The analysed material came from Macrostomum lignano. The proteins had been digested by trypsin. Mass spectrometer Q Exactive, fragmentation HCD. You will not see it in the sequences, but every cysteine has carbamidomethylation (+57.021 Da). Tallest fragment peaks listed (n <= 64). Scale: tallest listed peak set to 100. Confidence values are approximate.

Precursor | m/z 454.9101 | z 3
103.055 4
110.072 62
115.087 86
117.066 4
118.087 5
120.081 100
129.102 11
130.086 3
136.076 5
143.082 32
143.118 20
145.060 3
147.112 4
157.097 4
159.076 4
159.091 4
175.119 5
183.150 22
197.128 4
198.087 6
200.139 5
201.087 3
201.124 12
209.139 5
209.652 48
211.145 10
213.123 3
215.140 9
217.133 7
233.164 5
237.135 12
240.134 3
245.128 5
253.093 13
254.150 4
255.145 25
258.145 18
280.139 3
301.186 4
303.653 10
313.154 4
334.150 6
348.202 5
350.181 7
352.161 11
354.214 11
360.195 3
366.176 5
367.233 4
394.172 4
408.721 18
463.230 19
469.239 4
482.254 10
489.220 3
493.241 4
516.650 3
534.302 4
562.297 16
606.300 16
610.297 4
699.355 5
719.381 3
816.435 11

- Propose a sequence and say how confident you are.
  AASGIFPLHDVHV (99%)

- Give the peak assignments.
  118.087 y1
255.145 y2
354.214 y3
469.239 y4
606.300 y5
303.653 y5++
719.381 y6
360.195 y6++
816.435 y7
408.721 y7++
482.254 y8++
143.082 b2
237.135 y2-H2O
115.087 a2
117.066 int. SG-CO
145.060 int. SG
159.076 int. AS
183.150 int. PL-CO
211.145 int. PL
217.133 int. FP-CO
240.134 int. SGI-H2O
245.128 int. FP
253.093 int. HD
258.145 int. SGI
348.202 int. PLH
352.161 int. HDV
366.176 int. LHD
463.230 int. PLHD
489.220 int. HDVH
562.297 int. PLHDV
699.355 int. PLHDVH
110.072 immonium H
120.081 immonium F

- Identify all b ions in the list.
  b2.

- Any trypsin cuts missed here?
  Missed cleavages: none.